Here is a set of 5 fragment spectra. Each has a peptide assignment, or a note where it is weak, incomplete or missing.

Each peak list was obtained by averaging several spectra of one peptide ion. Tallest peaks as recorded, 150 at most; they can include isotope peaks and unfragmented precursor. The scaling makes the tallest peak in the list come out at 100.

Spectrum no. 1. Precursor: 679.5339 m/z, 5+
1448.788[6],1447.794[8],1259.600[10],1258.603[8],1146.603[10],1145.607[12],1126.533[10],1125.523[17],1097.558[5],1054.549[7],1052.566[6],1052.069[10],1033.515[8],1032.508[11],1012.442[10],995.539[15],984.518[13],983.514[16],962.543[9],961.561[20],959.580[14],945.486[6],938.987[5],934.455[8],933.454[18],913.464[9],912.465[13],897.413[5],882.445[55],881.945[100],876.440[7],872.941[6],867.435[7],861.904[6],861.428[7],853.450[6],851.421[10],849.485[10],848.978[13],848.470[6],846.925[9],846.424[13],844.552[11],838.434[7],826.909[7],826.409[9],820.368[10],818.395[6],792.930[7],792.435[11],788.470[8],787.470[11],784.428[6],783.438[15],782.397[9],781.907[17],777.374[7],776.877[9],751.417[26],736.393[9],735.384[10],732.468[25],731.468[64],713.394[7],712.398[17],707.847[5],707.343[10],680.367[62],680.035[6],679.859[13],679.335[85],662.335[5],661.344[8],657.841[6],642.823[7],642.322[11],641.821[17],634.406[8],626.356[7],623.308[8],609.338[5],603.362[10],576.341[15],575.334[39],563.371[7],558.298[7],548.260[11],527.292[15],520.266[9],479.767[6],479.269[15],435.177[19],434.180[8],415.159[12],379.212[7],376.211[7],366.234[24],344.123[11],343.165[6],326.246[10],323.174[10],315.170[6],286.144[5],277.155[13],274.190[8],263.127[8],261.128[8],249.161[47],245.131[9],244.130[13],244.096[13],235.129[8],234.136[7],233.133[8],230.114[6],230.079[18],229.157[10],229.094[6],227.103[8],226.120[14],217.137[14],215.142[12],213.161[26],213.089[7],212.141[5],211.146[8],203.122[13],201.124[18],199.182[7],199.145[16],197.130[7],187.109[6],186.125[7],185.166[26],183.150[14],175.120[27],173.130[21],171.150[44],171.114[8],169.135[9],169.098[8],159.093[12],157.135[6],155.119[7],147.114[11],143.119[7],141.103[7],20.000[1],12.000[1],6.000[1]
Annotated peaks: y5 at 575.33, y1 at 175.12, y13 2+ at 641.82, b10 at 1125.52, y6 at 712.40, y9 at 983.51, y7 at 783.44, y5 iso1 at 576.34, y9 iso1 at 984.52, imm W at 159.09, y13 2+ iso1 at 642.32, b9 at 1012.44, y14 2+ at 707.34, b10 iso1 at 1126.53, b14 2+ at 776.88, b15 2+ at 826.41, b14 2+ iso1 at 777.37, b16-NH3 2+ at 867.44, y3 at 379.21, b15 2+ iso1 at 826.91, y6 iso1 at 713.39, y10 at 1054.55, y13 2+ iso2 at 642.82, y7 iso1 at 784.43, b8 at 897.41, y14 2+ iso1 at 707.85
Proposed sequence: GAMTNHWVDIKNANVVMVMGGNAAEAHPVGFR
Certainty: 0.90
PTMs: none; Chemical formula: C147H229N45O42S3; Organism: Escherichia coli

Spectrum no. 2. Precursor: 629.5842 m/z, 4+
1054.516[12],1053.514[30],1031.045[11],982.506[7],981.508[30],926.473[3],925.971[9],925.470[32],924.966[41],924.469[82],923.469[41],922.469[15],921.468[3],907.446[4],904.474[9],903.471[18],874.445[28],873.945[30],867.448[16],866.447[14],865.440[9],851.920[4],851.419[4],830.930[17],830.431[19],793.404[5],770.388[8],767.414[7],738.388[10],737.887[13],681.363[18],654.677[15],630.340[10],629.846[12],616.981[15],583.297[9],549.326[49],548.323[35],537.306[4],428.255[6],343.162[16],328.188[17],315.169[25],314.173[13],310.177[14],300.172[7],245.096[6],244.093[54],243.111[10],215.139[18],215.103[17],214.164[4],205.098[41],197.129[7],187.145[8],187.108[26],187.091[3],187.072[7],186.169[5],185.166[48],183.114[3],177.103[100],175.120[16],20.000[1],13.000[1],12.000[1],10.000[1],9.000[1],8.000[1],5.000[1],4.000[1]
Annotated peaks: y17 2+ at 924.47, b3 at 244.09, y17 2+ iso1 at 924.97, y17 2+ iso2 at 925.47, b20-NH3 2+ at 981.51, y16 2+ at 873.95, y16 2+ iso1 at 874.45, a4 at 315.17, y15 2+ at 830.43, y8 at 903.47, int(DVL) at 328.19, y15 2+ iso1 at 830.93, b4 at 343.16, y2 at 310.18, y13 2+ at 737.89, y13 2+ iso1 at 738.39, y17 2+ iso3 at 925.97, y8 iso1 at 904.47, b3 iso1 at 245.10, y14-NH3 2+ at 793.40, y4 at 537.31
Proposed sequence: GADVLVLTSGQTDNKIHGTANIYK
Certainty: 0.90
PTMs: none; Chemical formula: C109H179N31O37; Organism: Escherichia coli

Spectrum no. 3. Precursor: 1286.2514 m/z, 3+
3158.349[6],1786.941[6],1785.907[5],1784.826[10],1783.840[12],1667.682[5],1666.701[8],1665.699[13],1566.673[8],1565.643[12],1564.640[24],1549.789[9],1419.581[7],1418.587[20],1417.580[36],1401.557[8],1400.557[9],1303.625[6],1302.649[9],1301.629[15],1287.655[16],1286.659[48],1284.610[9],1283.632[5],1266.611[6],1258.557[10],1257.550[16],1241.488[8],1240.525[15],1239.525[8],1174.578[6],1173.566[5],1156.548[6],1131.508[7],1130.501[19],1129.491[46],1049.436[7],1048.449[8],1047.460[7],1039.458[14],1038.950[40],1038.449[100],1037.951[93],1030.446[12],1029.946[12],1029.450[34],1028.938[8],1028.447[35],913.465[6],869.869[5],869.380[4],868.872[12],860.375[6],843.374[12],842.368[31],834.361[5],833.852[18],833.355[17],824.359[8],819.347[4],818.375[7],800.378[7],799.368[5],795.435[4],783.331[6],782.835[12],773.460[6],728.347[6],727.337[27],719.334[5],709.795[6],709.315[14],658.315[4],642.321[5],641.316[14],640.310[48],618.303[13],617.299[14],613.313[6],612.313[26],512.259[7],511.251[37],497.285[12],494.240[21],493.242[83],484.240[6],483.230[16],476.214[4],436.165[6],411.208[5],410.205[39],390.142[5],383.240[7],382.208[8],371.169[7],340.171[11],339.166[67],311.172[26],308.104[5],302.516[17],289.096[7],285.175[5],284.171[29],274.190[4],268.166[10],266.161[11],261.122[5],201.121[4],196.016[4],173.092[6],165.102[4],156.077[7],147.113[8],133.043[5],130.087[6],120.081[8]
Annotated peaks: y17-H2O 2+ iso1 at 1038.45, y17-H2O 2+ at 1037.95, y9 at 1129.49, y17-H2O 2+ iso2 at 1038.95, y11 at 1417.58, y8 at 1028.45, y8 iso1 at 1029.45, y7 at 842.37, y2 at 284.17, y6 at 727.34, y5 at 612.31, y12 at 1564.64, y11 iso1 at 1418.59, y9 iso1 at 1130.50, y13 2+ iso1 at 833.85, y13 2+ at 833.36, y10 at 1257.55, y10-NH3 at 1240.53, y17-H2O 2+ iso3 at 1039.46, y13 at 1665.70, y12 iso1 at 1565.64, y4 at 497.29, y14 2+ at 868.87, y8 iso2 at 1030.45, y7 iso1 at 843.37, y12 2+ at 782.84, y2-H2O at 266.16, y10 iso1 at 1258.56, y11-NH3 at 1400.56, y10-H2O at 1239.53, y1 at 147.11, y13 iso1 at 1666.70, imm F at 120.08, y11-NH3 iso1 at 1401.56, y7-H2O at 824.36, y11 iso2 at 1419.58, int(C(+57.02)Q) at 289.10, y9 iso2 at 1131.51, y3 at 383.24, int(AT) at 173.09, y6 iso1 at 728.35, y1-NH3 at 130.09, int(FC(+57.02)Q) at 436.17, y5 iso1 at 613.31, y12 2+ iso1 at 783.33, y13 iso2 at 1667.68, int(C(+57.02)QT) at 390.14, y14 2+ iso2 at 869.87, y2 iso1 at 285.18, int(FC(+57.02)) at 308.10, imm C(cam) at 133.04, y13 2+ iso2 at 834.36, y14 2+ iso1 at 869.38
Proposed sequence: FQIIN(+0.98)DELYLDGN(+0.98)ARQN(+0.98)LATFC(+57.02)QTWDDDNVHK
Certainty: 0.55
Other possibilities: FQIIN(+0.98)DELYLDGNAR(+0.98)QN(+0.98)LATFC(+57.02)QTWDDDNVHK (0.10); FQIIN(+0.98)DELYLDGN(+0.98)AR(+0.98)QNLATFC(+57.02)QTWDDDNVHK (0.10); FQIINDELYLDGN(+0.98)AR(+0.98)QN(+0.98)LATFC(+57.02)QTWDDDNVHK (0.10); other (0.15)

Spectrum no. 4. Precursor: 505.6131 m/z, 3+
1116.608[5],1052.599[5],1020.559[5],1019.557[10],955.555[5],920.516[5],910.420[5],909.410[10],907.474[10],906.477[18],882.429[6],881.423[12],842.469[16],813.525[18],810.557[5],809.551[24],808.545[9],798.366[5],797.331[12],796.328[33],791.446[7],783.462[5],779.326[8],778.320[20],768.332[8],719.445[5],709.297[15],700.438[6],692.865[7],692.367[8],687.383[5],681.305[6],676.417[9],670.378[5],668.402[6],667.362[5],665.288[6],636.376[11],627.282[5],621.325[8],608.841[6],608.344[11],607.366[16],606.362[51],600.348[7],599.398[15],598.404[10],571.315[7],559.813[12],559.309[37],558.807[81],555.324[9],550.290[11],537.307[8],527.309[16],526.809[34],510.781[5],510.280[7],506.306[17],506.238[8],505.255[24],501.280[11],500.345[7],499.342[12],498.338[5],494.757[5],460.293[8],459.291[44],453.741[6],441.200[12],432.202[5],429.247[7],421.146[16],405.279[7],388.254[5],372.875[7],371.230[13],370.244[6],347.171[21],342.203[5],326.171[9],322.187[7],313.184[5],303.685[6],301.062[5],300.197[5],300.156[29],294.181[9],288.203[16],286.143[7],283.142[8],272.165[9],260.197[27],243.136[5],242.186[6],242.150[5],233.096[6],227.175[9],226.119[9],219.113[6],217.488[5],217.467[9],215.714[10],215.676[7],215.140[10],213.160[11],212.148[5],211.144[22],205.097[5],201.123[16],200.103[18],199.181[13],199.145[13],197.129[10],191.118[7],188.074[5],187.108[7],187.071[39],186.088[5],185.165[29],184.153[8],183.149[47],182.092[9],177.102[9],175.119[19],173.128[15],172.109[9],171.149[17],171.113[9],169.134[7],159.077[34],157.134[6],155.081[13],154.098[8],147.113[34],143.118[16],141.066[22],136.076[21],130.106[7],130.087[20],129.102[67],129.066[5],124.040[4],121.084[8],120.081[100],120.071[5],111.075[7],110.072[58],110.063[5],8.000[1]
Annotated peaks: y9 2+ at 558.81, y1-H2O at 129.10, b2 at 187.07, y9 2+ iso1 at 559.31, a2 at 159.08, y9-CH4SO 2+ at 526.81, y1 at 147.11, b3 at 300.16, y1-NH3 at 130.09, y7 at 906.48, y9-CH4SO 2+ iso1 at 527.31, y7-CH4SO at 842.47, int(PLDD) at 441.20, y4-CH4SO at 499.34, y9 2+ iso2 at 559.81, y10 2+ at 608.34, y8-H2O 2+ at 501.28, y9-NH3 2+ at 550.29, y8 at 1019.56, y7 iso1 at 907.47, a3 at 272.17, int(PLD) at 326.17, y5 at 676.42, y8 2+ at 510.28, y4-CH4SO iso1 at 500.35, y6 at 791.45, y1-H2O iso1 at 130.11, y7 2+ at 453.74, y10 2+ iso1 at 608.84, b2 iso1 at 188.07, y9 at 1116.61, y9-CH4SO at 1052.60, y8 iso1 at 1020.56, y8-CH4SO at 955.56, y8 2+ iso1 at 510.78, int(EIV) at 342.20
Proposed sequence: GEIVPLDDIM(+15.99)LRK
Certainty: 0.98
PTMs: oxidation on M10; Chemical formula: C66H115N17O21S; Organism: Escherichia coli

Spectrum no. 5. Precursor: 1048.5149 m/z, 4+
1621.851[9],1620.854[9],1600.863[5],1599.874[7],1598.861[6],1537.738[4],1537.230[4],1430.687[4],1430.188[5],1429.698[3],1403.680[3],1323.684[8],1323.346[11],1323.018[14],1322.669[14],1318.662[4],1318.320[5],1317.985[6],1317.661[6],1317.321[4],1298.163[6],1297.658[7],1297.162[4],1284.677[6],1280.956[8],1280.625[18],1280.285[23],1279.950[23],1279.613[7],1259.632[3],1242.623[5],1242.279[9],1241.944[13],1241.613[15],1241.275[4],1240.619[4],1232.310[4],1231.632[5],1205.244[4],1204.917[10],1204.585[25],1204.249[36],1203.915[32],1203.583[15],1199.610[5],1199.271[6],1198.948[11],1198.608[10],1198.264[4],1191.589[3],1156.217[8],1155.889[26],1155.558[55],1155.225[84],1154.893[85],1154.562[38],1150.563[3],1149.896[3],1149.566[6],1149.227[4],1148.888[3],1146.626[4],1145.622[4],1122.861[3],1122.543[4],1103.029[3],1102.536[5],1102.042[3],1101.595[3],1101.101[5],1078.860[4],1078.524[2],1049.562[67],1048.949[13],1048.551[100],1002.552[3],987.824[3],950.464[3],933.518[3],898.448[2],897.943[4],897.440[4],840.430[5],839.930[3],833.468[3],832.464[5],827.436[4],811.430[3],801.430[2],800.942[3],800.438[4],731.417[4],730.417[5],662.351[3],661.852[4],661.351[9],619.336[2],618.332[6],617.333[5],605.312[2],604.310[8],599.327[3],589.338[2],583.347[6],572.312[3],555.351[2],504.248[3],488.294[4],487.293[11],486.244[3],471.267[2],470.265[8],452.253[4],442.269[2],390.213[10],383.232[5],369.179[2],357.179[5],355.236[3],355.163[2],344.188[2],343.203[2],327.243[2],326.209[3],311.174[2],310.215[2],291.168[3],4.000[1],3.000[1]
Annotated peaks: y29 3+ iso1 at 1154.89, y29 3+ iso2 at 1155.23, y29 3+ iso3 at 1155.56, y29 3+ at 1154.56, y30 3+ iso2 at 1204.25, y30 3+ iso1 at 1203.92, y30 3+ iso3 at 1204.59, y32 3+ iso2 at 1280.29, y32 3+ iso1 at 1279.95, y32 3+ iso3 at 1280.63, y31 3+ iso1 at 1241.61, y30 3+ at 1203.58, y31 3+ iso2 at 1241.94, y3 at 390.21, y11 2+ at 661.35, y31 3+ iso3 at 1242.28, b5 at 470.27, y5 at 604.31, y32 3+ at 1279.61, b6 at 583.35, y33 3+ iso1 at 1317.66, y33 3+ iso2 at 1317.99, y18 2+ iso1 at 1102.54, y14 2+ iso1 at 840.43, b7 at 730.42, y33 3+ iso3 at 1318.32, b12 at 1231.63, y11 2+ iso1 at 661.85, b7 iso1 at 731.42, y15 2+ at 897.44, y31 3+ at 1241.28, y33 3+ at 1317.32, b5-H2O at 452.25, y15 2+ iso1 at 897.94, y27 3+ iso1 at 1078.86, y14 2+ at 839.93, y11 2+ iso2 at 662.35, y18 2+ iso2 at 1103.03, y18 2+ at 1102.04, b4 at 355.24, y27 3+ at 1078.52, y15 2+ iso2 at 898.45, y5 iso1 at 605.31, a5 at 442.27, a4 at 327.24, b5 iso1 at 471.27, a6 at 555.35
Proposed sequence: GALLDLFPMGSELPYRLDFFDDEIDSLRVFDVDSQR
Certainty: 0.90
PTMs: none; Chemical formula: C189H284N46O60S; Organism: Escherichia coli

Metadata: In terms of species, the sample is from Escherichia coli. Fragmentation mode: HCD.